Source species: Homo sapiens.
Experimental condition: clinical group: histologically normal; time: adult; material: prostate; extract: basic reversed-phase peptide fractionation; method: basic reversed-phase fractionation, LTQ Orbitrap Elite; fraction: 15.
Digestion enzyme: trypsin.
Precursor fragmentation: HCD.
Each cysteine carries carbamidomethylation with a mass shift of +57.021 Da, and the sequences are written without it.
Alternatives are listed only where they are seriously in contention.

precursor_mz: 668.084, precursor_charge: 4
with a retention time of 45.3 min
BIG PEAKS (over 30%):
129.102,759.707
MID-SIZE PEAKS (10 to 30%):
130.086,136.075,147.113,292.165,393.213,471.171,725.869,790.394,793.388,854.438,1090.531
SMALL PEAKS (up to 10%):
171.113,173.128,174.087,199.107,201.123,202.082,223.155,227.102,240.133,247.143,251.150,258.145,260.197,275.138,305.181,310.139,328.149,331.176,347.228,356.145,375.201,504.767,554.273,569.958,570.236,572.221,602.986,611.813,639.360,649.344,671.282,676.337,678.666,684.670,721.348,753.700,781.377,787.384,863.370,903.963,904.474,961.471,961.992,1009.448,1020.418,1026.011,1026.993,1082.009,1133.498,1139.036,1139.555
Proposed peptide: YKTPEEDVKEVEVDRSETSTSLK (99%)
Modified residues: none
Elemental formula: C113H185N29O45
Theoretical neutral mass: 2668.3079 Da
Explained intensity: 79%
Source protein: Collagen alpha-1(XII) chain (COL12A1, Q99715)
Species: Homo sapiens
Order taken from the database: Y1-K2, P4-E5, E6-D7, V13-D14, R15-E17, T18-T20
Matched peaks:
- y1-18, 129.10
- y1-17, 130.09
- immonium Y, 136.08
- y1, 147.11
- internal-TP-28, 171.11
- internal-SL-28, 173.13
- internal-TP, 199.11
- internal-SL, 201.12
- internal-PE, 227.10
- internal-KE-18, 240.13
- internal-KE, 258.15
- y2, 260.20
- b2-17, 275.14
- b2, 292.17
- internal-TPE-18, 310.14
- internal-TPE, 328.15
- y3, 347.23
- internal-PEE, 356.15
- b3-18, 375.20
- b3, 393.21
- internal-PEED, 471.17
- y9^2, 504.77
- y15^3, 569.96
- internal-PEEDV, 570.24
- y16^3, 602.99
- y11^2, 611.81
- y12^2, 676.34
- b17^3, 678.67
- y13^2, 725.87
- y20^3, 759.71
- y14-18^2, 781.38
- y14^2, 790.39
- y21^3, 793.39
- y15^2, 854.44
- b7, 863.37
- y16^2, 903.96
- y18^2, 1026.01
- y19-17^2, 1082.01
- b9, 1090.53